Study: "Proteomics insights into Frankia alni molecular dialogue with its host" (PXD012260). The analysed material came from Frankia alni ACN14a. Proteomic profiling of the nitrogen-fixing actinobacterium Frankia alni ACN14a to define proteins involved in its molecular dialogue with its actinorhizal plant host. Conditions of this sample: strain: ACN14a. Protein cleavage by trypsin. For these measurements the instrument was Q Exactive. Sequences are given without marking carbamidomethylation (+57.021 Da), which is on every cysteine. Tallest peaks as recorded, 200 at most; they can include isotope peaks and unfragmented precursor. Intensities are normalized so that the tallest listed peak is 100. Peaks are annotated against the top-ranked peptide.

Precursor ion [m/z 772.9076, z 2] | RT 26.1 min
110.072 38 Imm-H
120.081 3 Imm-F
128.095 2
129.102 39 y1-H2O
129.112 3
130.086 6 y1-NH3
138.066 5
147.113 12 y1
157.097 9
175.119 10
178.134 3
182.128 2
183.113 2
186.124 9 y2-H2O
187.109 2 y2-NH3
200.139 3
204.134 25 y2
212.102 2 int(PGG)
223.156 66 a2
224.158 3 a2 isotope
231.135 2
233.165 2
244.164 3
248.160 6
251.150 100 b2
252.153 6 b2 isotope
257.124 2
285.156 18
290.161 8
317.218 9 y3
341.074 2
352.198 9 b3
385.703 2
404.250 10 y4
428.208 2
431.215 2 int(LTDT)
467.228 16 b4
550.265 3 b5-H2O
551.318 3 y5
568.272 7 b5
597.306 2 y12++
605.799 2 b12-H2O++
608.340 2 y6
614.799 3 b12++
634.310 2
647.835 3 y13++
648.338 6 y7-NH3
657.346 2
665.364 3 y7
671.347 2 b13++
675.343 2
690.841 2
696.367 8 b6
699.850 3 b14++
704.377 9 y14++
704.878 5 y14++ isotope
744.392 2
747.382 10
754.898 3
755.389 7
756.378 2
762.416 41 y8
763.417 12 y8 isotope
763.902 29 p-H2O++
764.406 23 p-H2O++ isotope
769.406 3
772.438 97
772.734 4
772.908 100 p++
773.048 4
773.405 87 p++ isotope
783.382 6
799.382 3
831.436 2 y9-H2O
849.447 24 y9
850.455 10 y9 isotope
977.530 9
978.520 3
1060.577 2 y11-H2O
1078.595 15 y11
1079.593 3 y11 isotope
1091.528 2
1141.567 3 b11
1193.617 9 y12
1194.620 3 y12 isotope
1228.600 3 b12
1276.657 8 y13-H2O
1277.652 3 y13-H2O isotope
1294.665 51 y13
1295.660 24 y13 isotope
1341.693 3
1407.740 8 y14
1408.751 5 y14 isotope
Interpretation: HLTDTKSPGGFSLGK, probability 99%
Chemical formula: C68H109N19O22
Calculated mass: 1543.7995 Da
Precursor error: +0.8 ppm
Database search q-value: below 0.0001
Neutral mass: 1543.801 Da
Residues whose order the peaks leave open: none